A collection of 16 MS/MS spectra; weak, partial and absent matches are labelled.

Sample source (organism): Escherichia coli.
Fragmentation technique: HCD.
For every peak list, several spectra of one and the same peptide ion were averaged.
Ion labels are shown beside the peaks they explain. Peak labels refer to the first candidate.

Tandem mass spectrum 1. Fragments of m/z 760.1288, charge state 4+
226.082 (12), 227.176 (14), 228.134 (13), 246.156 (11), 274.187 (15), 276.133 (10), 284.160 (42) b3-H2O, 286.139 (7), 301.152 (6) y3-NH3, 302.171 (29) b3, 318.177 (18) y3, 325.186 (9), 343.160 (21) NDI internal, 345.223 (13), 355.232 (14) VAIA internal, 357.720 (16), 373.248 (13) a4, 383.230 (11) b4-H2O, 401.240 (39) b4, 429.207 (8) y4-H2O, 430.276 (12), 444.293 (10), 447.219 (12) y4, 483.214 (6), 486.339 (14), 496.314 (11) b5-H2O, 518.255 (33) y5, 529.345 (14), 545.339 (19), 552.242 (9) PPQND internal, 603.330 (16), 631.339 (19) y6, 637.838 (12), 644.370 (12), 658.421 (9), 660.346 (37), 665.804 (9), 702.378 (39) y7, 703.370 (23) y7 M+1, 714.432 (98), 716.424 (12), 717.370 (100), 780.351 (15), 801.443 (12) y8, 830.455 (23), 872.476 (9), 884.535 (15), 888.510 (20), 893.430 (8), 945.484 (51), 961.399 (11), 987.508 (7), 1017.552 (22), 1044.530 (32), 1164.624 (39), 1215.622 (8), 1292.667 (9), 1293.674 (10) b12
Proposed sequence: TTVVIPPQNDIDLHAN[Deamidated]DMNFVAIAENGK
Probability correct: 45%
Next best: TTVVIPPQNDIDLHANDMN[Deamidated]FVAIAENGK, probability 30%; TTVVIPPQN[Deamidated]DIDLHANDMNFVAIAENGK, probability 10%

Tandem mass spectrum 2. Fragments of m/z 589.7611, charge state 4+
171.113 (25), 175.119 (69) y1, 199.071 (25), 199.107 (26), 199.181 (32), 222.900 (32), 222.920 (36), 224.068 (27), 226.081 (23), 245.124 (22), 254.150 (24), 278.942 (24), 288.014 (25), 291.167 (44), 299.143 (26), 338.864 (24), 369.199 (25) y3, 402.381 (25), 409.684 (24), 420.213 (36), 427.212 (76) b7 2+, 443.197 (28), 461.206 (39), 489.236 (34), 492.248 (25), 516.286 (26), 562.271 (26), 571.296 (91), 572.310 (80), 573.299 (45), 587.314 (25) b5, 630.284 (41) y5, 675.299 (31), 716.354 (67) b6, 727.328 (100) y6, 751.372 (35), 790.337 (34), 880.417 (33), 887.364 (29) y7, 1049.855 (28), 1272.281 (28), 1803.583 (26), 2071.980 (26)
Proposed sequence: TRESIEHVLC[Carbamidomethyl]N[Deamidated]EC[Carbamidomethyl]PTC[Carbamidomethyl]HGR
Probability correct: 90%
Next best: n/a
Bonds covered: 8 of 18

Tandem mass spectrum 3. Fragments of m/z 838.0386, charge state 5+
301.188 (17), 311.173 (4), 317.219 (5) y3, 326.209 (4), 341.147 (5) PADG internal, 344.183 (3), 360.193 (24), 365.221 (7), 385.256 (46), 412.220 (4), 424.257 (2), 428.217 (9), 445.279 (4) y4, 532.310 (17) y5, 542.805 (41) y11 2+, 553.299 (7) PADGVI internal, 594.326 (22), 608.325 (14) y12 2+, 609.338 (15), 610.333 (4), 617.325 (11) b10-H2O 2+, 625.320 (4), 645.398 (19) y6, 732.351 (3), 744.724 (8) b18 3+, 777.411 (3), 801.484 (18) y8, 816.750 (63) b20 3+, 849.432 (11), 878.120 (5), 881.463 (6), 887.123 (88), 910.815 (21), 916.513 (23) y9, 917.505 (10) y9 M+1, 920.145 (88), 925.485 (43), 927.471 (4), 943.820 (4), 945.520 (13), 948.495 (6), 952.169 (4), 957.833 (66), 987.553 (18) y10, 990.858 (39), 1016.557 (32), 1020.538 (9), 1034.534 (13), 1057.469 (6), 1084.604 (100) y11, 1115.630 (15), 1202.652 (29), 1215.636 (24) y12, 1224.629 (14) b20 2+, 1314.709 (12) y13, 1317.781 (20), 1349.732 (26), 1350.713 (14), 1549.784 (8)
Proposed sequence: TFNEFFVRPLRDEVRPIDTDPN[Deamidated]VLVMPADGVISQLGK
Probability correct: 85%
Next best: TFN[Deamidated]EFFVRPLRDEVRPIDTDPNVLVMPADGVISQLGK, probability 5%
Bonds covered: 12 of 36

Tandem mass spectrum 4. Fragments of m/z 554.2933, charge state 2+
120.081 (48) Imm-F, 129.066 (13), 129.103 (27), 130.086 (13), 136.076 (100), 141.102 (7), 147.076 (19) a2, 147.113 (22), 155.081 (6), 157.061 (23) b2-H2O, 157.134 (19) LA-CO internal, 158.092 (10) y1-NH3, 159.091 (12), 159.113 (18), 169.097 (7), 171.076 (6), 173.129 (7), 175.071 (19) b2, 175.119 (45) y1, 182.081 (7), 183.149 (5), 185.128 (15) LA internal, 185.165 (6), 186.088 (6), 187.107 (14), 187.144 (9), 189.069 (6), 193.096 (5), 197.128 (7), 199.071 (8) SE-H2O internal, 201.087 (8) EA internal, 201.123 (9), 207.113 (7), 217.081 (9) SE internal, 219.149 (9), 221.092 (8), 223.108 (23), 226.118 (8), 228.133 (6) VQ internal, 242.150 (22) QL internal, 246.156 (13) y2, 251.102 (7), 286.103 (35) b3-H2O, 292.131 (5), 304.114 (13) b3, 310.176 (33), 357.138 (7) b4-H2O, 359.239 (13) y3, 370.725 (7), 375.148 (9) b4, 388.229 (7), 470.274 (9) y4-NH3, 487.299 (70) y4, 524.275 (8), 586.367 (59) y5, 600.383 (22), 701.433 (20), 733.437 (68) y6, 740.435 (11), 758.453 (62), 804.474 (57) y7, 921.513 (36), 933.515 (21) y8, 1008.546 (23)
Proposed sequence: SSEAFVQLAR
Probability correct: 99%
Next best: n/a
Bonds covered: 8 of 9

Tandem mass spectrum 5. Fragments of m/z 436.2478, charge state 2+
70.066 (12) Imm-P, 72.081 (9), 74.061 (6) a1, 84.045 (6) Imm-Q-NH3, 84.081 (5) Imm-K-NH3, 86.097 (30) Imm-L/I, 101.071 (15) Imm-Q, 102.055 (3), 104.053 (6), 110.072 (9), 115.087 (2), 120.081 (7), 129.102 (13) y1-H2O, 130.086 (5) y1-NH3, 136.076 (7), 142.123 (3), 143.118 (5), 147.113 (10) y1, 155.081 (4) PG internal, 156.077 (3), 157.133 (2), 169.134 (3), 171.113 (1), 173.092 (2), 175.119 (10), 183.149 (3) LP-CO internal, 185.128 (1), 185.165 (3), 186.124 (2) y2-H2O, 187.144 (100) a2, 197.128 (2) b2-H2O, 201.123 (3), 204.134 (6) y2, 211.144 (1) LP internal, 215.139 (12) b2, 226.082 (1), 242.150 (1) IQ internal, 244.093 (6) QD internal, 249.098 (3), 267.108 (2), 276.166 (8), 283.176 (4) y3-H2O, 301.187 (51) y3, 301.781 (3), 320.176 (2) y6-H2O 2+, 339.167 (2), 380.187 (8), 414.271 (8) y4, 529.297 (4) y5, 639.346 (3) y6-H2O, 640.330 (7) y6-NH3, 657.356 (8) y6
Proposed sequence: TIQDLPGK
Probability correct: 99%
Next best: n/a
Bonds covered: 6 of 7

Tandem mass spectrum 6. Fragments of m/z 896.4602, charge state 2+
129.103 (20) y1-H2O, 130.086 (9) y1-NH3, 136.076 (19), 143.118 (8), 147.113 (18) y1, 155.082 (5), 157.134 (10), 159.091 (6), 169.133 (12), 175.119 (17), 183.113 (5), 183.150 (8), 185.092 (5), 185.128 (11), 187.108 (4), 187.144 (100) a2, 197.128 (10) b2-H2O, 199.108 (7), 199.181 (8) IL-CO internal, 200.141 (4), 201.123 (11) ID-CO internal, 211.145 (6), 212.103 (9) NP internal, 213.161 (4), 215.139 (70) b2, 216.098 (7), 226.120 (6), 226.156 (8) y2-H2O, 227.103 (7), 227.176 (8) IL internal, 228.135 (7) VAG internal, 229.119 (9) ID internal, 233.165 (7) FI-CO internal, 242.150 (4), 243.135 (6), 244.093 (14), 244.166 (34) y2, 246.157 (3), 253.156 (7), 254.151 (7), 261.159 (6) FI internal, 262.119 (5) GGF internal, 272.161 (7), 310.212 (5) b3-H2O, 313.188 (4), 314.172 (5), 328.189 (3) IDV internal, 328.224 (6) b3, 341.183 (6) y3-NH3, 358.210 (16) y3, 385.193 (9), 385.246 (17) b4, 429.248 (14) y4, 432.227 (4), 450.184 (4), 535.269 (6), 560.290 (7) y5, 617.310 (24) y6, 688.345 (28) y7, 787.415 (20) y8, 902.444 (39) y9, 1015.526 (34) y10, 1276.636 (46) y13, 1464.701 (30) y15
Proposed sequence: TILGMGGFIDVAGMANPK
Probability correct: 99%
Next best: n/a
Bonds covered: 14 of 17

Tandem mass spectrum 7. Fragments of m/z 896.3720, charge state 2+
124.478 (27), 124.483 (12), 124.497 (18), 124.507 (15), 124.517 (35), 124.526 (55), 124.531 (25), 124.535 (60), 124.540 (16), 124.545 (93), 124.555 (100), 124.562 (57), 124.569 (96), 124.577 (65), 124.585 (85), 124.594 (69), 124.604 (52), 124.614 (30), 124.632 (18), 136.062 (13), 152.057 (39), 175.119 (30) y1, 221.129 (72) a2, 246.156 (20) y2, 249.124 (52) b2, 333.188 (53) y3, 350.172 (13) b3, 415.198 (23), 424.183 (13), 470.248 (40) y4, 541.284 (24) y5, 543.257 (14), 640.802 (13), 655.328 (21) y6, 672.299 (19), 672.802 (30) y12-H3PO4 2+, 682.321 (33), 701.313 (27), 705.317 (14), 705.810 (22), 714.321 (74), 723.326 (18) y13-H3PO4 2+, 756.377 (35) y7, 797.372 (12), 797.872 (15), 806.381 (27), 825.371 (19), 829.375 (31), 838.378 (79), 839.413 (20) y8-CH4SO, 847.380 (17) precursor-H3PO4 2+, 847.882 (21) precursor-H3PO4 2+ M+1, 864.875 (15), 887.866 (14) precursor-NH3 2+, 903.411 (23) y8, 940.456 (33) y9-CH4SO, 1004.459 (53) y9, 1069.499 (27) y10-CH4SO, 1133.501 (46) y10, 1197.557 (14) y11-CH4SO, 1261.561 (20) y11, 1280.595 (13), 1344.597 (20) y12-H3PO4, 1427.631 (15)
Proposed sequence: TFTT[Phospho]QETM[Oxidation]TNAHSAR
Probability correct: 98%
Next best: n/a
Bonds covered: 13 of 14

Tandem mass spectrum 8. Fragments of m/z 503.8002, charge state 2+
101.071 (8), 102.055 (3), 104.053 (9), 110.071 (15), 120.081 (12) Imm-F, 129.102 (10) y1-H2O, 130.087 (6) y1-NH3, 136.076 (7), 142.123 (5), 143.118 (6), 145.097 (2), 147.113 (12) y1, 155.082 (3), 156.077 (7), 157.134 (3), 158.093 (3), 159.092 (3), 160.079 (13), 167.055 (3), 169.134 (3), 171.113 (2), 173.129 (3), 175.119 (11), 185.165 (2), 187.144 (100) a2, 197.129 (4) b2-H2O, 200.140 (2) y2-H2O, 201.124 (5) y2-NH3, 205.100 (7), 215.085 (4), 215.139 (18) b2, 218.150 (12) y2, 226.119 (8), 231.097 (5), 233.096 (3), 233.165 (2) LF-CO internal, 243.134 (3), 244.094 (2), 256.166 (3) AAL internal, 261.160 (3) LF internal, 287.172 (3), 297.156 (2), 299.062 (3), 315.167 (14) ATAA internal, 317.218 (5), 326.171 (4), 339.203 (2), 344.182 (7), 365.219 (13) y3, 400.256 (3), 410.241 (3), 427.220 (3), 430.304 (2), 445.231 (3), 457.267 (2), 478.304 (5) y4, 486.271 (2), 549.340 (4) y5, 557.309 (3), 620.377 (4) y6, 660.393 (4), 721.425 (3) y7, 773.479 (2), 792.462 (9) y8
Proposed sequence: TIATAALFAK
Probability correct: 99%
Next best: n/a
Bonds covered: 8 of 9

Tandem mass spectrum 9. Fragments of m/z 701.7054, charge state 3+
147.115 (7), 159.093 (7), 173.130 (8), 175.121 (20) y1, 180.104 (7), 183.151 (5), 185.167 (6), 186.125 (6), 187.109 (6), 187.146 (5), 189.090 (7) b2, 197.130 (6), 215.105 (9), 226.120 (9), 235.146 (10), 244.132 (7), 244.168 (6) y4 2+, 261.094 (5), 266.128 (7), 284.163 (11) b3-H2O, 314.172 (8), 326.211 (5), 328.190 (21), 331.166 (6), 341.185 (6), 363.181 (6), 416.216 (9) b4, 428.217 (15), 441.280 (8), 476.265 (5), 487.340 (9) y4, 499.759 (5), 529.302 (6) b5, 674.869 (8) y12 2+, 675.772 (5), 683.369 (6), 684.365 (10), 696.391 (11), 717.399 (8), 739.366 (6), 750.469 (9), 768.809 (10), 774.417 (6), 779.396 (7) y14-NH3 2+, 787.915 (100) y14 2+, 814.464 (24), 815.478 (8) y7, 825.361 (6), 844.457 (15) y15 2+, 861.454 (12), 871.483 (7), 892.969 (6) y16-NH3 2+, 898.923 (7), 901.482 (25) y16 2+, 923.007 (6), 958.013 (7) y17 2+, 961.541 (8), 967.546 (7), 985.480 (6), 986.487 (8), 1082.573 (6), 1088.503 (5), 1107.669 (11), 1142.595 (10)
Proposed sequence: STLNLPETGFPMRGDLAKR
Probability correct: 99%
Next best: n/a
Bonds covered: 8 of 18

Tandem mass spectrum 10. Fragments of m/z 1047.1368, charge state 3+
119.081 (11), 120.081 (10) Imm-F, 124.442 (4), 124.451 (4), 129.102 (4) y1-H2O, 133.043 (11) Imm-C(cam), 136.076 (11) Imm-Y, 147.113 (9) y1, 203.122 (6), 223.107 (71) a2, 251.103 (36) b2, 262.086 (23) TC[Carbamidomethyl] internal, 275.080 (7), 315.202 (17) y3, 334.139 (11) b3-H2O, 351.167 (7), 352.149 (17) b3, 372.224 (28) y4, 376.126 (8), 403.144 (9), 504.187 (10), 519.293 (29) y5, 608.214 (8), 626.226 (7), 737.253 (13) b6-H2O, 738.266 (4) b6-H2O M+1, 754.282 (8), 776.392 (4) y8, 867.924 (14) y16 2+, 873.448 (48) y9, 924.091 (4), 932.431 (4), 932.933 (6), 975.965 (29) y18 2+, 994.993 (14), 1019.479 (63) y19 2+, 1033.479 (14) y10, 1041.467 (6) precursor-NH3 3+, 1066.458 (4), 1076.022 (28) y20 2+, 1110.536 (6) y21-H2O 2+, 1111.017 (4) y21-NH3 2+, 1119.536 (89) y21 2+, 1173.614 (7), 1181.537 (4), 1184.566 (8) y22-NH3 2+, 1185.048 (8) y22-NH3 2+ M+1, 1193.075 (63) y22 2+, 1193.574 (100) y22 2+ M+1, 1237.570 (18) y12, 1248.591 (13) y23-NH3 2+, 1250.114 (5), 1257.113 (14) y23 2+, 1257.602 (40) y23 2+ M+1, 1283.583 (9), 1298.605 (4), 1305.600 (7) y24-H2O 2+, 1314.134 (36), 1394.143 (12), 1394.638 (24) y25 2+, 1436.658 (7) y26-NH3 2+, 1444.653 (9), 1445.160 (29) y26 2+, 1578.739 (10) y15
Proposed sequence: SYTC[Carbamidomethyl]N[Deamidated]QFSLSSERPMIGFC[Carbamidomethyl]PGAEFGPAK
Probability correct: 90%
Next best: SYTC[Carbamidomethyl]NQ[Deamidated]FSLSSERPMIGFC[Carbamidomethyl]PGAEFGPAK, probability 10%
Bonds covered: 18 of 27

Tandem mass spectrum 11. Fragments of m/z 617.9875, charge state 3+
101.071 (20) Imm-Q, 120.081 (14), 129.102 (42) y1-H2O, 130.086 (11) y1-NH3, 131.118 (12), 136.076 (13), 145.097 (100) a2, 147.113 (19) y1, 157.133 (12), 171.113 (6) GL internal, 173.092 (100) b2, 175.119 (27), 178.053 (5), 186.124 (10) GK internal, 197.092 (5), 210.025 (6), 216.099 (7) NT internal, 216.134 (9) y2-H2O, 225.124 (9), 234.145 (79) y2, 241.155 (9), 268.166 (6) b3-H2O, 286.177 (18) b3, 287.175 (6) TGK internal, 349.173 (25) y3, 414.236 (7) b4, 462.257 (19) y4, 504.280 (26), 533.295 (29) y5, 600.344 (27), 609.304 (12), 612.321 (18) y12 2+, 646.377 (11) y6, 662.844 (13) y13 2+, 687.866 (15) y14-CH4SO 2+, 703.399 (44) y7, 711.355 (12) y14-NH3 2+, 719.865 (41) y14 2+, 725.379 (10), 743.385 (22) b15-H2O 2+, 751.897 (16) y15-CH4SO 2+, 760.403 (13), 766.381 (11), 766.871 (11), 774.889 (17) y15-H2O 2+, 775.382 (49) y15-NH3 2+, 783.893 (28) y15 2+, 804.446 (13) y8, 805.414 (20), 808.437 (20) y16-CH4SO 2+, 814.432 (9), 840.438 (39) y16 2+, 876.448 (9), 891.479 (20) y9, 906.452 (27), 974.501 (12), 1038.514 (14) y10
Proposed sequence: TAIQNTGKM[Oxidation]STGLALDSK
Probability correct: 99%
Next best: n/a
Bonds covered: 15 of 17

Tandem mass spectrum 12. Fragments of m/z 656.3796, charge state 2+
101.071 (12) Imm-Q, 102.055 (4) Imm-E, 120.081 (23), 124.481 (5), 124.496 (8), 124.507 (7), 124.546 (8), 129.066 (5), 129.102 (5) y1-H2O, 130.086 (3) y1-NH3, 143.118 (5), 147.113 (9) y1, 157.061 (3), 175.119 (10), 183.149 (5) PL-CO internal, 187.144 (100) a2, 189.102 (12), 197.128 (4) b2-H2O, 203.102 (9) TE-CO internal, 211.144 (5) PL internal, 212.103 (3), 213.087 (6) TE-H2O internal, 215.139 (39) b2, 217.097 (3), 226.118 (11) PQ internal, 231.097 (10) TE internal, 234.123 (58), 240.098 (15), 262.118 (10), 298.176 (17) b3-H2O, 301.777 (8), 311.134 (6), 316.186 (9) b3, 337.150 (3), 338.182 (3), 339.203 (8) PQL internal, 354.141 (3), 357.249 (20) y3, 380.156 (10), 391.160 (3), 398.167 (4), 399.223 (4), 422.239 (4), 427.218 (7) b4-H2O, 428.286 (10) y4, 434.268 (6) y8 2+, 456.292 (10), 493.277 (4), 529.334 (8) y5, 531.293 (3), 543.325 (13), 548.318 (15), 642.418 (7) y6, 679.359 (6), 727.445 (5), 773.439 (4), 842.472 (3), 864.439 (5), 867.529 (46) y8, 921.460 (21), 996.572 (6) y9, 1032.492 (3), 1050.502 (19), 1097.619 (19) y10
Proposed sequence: TLTEPQLTAPLK
Probability correct: 99%
Next best: n/a
Bonds covered: 8 of 11

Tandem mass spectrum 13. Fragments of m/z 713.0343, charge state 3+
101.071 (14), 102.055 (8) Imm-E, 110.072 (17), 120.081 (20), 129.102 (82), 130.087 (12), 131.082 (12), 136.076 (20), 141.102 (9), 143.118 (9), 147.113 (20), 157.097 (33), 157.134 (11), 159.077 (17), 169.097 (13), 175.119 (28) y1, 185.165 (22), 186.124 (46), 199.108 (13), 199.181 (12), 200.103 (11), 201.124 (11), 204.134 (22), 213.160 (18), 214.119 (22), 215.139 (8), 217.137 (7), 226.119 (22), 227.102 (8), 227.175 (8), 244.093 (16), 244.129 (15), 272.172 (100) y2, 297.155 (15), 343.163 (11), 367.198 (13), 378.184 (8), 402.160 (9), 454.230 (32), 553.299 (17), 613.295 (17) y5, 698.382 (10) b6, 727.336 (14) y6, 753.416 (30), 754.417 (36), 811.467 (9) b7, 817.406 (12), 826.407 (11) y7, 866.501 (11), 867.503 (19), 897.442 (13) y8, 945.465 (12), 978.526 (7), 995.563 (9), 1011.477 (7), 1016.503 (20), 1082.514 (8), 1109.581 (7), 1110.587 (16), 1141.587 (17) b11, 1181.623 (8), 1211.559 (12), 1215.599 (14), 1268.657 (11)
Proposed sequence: TRPETLLGDTGVAVNPEDPR
Probability correct: 90%
Next best: n/a
Bonds covered: 9 of 19

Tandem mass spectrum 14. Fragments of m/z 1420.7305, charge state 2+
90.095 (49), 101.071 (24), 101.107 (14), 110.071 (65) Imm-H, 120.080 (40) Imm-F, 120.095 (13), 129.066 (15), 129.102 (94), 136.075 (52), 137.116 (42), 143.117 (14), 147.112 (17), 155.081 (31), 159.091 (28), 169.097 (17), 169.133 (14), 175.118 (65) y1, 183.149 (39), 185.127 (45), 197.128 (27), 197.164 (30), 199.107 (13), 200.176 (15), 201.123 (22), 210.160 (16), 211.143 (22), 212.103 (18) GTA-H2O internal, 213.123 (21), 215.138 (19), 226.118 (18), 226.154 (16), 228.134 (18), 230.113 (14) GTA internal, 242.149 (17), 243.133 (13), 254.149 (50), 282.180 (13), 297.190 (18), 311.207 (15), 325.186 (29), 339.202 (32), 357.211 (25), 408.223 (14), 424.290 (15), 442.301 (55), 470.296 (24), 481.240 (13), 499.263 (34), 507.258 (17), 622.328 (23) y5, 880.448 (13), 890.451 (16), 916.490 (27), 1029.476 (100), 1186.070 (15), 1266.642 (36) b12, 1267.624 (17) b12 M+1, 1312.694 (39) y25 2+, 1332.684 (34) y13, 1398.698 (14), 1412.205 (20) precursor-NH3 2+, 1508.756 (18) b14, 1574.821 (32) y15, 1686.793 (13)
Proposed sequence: TDLHGTAVRVTDIEPGLVGGTEFSNVR
Probability correct: 60%
Next best: n/a

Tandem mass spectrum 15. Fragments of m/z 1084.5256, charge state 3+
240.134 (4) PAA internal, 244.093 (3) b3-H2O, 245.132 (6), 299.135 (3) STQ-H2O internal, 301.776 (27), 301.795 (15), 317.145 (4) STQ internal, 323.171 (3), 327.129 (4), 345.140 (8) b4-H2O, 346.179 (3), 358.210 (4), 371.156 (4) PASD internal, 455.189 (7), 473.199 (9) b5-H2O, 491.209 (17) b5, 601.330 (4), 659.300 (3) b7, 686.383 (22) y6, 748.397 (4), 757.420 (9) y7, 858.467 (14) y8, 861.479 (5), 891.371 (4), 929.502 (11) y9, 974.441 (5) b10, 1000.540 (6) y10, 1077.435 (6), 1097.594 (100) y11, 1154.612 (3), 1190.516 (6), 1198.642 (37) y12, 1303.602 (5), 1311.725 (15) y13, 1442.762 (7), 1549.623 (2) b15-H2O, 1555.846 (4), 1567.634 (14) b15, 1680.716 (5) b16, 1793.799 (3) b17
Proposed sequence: SSSTQPASDIYEDEGILM[Oxidation]ITPAATAPELTAR
Probability correct: 90%
Next best: n/a
Bonds covered: 14 of 30

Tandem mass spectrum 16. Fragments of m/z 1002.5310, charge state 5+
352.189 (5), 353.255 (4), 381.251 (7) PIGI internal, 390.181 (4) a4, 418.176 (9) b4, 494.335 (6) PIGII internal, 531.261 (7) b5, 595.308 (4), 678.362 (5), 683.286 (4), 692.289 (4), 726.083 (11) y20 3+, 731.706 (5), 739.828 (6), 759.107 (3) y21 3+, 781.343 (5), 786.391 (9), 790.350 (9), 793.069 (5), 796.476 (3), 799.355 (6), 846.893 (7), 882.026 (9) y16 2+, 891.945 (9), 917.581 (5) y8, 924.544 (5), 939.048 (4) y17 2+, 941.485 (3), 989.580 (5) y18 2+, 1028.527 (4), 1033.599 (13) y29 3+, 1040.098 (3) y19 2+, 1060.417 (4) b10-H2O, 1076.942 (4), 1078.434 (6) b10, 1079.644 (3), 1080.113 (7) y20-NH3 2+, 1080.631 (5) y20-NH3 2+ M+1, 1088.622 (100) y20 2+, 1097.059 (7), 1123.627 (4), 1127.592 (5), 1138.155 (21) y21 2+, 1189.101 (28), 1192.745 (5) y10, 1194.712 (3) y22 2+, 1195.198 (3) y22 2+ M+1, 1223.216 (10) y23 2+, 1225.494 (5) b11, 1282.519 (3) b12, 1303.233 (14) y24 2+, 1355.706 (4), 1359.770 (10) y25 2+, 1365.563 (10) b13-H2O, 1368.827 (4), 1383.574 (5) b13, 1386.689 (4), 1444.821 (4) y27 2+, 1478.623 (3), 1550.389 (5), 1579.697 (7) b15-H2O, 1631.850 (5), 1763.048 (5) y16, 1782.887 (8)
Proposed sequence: TC[Carbamidomethyl]GVLSEDDTFGTITIAEPIGIIC[Carbamidomethyl]GIVPTTNPTSTAIFKSLISLKTR
Probability correct: 90%
Next best: n/a
Bonds covered: 20 of 46